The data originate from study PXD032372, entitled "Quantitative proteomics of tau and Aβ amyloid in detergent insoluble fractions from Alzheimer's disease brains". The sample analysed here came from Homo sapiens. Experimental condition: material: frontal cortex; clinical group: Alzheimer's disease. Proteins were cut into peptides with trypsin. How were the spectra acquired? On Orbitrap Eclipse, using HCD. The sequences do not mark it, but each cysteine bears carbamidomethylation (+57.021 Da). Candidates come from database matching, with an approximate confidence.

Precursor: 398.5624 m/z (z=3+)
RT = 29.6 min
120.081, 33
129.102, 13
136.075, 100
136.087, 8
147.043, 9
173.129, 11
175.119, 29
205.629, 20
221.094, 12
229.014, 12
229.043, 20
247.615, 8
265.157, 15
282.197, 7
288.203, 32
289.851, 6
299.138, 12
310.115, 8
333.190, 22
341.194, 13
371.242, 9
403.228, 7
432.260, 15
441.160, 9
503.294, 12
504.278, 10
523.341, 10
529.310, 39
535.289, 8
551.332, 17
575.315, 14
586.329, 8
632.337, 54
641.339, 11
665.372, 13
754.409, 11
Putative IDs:
- SRPPLNPVSAR [0.99]
Mods: none
Chemical formula: C51H88N18O15
Calculated monoisotopic mass: 1192.6677 Da
Mass error: -1.9 ppm
Explained intensity: 26%
Backbone bonds with an ion: 6 of 10
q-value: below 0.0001
From protein: Protein spire homolog 1 (SPIRE1, Q08AE8)
Position in protein: 347-357
Protein's organism: Homo sapiens
Measured neutral mass: 1192.665 Da
Ions assigned:
- 175.119: y1
- 333.190: y3
- 432.260: y4
- 529.310: y5
- 265.157: y5²⁺
- 341.194: b3
- 551.332: b5
- 665.372: b6
Likely co-fragmented peptide: YGATDLR/2 at m/z 398.20, with b2 221.094, y2 288.203, y3 403.228, y4 504.278, y5 575.315, y6 632.337